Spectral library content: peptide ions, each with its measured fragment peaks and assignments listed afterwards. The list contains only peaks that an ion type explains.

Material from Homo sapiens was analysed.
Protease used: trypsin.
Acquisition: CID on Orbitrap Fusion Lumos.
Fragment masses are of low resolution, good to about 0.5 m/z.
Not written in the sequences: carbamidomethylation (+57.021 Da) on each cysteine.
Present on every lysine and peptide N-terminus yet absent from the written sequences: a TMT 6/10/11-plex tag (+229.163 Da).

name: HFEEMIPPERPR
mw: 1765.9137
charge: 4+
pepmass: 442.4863
m/z|Intensität|Zuordnung
257.9|8|b2++
322.3|35|b3++
367.2|43|b1
368.2|15|b1 isotope
376.4|100|y6++
386.9|33|b4++
410.3|9|y3-H2O
433.0|23|y7++
498.5|32|y8++
514.3|7|b2
563.1|87|y9++
627.7|25|y10++
//
ID confidence: 98%

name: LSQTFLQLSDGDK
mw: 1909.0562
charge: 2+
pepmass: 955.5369
m/z|Intensität|Zuordnung
376.3|100|y1
377.3|18|y1 isotope
548.3|95|y3
549.3|43|y3 isotope
558.3|21|b3
659.4|22|b4
663.3|14|y4
750.4|56|y5
751.4|22|y5 isotope
806.6|28|b5
807.5|18|b5 isotope
863.5|28|y6
919.7|42|b6
1047.6|38|b7
1104.7|29|y8
1105.6|25|y8 isotope
1160.7|21|b8
1362.8|44|b10
1567.9|20|y12
//
ID confidence: 99%

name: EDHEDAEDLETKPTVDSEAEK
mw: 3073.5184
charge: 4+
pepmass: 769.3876
m/z|Intensität|Zuordnung
376.3|22|y1
428.3|18|b5++
463.8|17|b6++
505.4|42|y2
506.3|11|y2 isotope
528.2|20|b7++
576.4|56|y3
577.3|17|y3 isotope
585.9|100|b8++
603.0|28|y9++
611.3|10|b3
624.5|32|b12+++
642.5|58|b9++
705.4|11|y4
707.0|96|b10++
748.5|17|b11-H2O++
781.9|18|y10++
792.3|12|y5
832.3|64|y11++
834.0|61|b18+++
857.7|50|b19+++
907.5|16|y6
935.8|56|b12++
953.2|25|y13++
1011.0|23|y14++
1084.8|11|b15++
1142.4|13|b16++ or a8
1204.6|46|y9
1205.5|36|y9 isotope
1250.4|7|b18++
//
ID confidence: 99%

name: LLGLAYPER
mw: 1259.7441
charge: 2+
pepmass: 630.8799
m/z|Intensität|Zuordnung
315.3|18|a1
343.2|48|b1
384.2|34|y3-NH3
401.2|16|y3
428.4|6|a2
456.3|35|b2
513.4|36|b3
547.3|7|y4-NH3
564.3|15|y4
622.0|20|p-H2O++
635.2|4|y5
697.5|66|b5
748.4|12|y6
805.5|69|y7
806.6|4|y7 isotope
832.6|13|a6
860.6|100|b6
918.5|84|y8
919.4|6|y8 isotope
1058.6|4|a8
1086.6|47|b8
1087.5|3|b8 isotope
//
ID confidence: 99%

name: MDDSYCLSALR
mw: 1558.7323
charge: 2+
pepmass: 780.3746
m/z|Intensität|Zuordnung
333.2|3|a1
361.2|6|b1
446.4|4|y4
476.2|32|b2
559.3|3|y5
591.2|79|b3
592.1|6|b3 isotope
678.2|6|b4
771.4|26|p-H2O++
841.3|14|b5
882.5|5|y7
969.5|100|y8
970.4|3|y8 isotope
973.4|3|a6
1001.4|15|b6
1084.5|37|y9
1085.3|4|y9 isotope
1114.4|11|b7
1181.6|3|y10-H2O
1183.4|3|b8-H2O
1199.5|15|y10
1201.5|8|b8
1254.5|7|b9-H2O
1272.5|11|b9
1385.6|15|b10
//
ID confidence: 99%